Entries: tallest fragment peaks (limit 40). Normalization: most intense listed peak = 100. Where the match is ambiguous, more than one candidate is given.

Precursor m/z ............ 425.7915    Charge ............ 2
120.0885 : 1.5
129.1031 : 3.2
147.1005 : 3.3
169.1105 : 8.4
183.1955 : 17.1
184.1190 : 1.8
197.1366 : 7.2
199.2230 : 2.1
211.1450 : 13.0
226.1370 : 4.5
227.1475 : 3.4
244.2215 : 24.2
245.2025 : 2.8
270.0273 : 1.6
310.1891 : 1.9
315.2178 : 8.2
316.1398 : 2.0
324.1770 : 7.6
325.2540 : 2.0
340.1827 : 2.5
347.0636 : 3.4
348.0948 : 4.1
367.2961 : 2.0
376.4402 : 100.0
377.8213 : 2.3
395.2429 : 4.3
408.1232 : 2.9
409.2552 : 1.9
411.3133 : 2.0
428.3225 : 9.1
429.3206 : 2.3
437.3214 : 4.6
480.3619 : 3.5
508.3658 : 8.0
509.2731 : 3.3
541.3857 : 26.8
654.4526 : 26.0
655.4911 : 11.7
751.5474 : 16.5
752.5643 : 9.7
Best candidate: VPLLLAPK
Assignment confidence: toss-up
Other candidates: none
Peaks accounted for:
654.4526  y6+
129.1031  y1-H2O+

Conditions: Conditions of this sample: run type: standard. Fragmentation method: HCD. The sample consists of synthetic peptides.